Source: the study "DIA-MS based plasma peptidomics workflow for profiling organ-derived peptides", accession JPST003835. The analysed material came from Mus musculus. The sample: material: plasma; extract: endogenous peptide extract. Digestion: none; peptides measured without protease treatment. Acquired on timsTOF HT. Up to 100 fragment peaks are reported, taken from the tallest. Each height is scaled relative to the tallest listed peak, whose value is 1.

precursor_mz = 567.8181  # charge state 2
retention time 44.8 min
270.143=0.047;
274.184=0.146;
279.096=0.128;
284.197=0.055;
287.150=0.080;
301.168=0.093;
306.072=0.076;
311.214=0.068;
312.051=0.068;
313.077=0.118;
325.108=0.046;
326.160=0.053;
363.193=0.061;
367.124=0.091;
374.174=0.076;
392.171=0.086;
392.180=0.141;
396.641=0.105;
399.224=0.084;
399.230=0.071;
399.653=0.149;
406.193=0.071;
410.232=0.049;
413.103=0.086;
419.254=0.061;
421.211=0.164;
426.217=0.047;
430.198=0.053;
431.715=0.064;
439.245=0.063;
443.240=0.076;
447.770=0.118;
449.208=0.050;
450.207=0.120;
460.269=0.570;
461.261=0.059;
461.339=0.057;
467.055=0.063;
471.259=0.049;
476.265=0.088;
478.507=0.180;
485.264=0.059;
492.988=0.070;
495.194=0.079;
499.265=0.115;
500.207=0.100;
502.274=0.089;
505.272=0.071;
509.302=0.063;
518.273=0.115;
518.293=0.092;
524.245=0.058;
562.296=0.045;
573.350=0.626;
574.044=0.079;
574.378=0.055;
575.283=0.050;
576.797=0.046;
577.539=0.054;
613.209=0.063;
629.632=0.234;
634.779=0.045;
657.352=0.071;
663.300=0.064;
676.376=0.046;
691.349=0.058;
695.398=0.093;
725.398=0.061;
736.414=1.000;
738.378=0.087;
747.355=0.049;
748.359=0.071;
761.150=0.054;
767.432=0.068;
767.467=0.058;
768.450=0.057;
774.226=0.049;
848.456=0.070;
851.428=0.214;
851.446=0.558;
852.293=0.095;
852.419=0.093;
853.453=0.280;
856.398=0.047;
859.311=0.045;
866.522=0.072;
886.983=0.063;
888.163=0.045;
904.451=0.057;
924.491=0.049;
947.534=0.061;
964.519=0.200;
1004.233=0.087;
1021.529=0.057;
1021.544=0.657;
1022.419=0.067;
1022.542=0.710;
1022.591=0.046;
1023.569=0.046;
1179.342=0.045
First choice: IGLDYLWRV
Est. probability: 99%
Modified residues: none
Chemical formula: C55H83N13O13
Calculated mass: 1133.6233 Da
Precursor error: -1.5 ppm
Intensity explained: 43%
Cleavages seen: 7 of 8
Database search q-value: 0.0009
From protein: Ubiquitin carboxyl-terminal hydrolase 9X (Usp9x, P70398)
Residues: 769-777
Protein's organism: Mus musculus
Fragment assignments: 274.184 (y2 +RV), 460.269 (y3 +W), 573.350 (y4 +L), 736.414 (y5 +Y), 851.446 (y6 +D), 426.217 (y6²⁺), 964.519 (y7 +L), 1021.544 (y8 +G), 284.197 (b3 +IGL), 399.224 (b4 +D), 562.296 (b5 +Y), 443.240 (y3-NH3), 502.274 (y8-H2O²⁺), 657.352 (b6-H2O), 392.180 (int. LDY), 1022.542 (y8+i)